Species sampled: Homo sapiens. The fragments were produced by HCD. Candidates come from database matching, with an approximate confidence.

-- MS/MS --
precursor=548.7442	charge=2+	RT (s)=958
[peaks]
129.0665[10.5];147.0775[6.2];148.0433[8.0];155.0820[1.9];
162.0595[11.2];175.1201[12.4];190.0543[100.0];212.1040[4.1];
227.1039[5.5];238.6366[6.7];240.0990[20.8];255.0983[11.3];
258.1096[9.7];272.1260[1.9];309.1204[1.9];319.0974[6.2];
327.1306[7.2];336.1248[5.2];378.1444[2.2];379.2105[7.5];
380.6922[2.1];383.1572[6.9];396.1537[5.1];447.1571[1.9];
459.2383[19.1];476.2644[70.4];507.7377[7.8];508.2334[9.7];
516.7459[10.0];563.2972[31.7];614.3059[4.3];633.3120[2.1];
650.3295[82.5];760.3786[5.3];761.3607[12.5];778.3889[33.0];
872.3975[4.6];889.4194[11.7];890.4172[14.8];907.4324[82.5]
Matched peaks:
175.1201 → y1 +R
379.2105 → y3 +GF
476.2644 → y4 +P
238.6366 → y4^2
563.2972 → y5 +S
650.3295 → y6 +S
778.3889 → y7 +Q
907.4324 → y8 +E
190.0543 → b1 +[Acetyl]-M[Oxidation]
319.0974 → b2 +E
447.1571 → b3 +Q
459.2383 → y4-17
760.3786 → y7-18
761.3607 → y7-17
380.6922 → y7-18^2
889.4194 → y8-18
255.0983 → b2-64
383.1572 → b3-64
162.0595 → a1
516.7459 → prec-64^2
155.0820 → int. PG
240.0990 → int. EQ-18
258.1096 → int. EQ
272.1260 → int. SSP
What it could be:
1. [Acetyl]-M[Oxidation]EQSSPGFR	near certain
Modified residues: acetylation on the N-terminus and oxidation on M1
Elemental formula: C45H69N13O17S
Cleavages seen: 7 of 8
Species: Homo sapiens
Order not shown by the fragments: G7-F8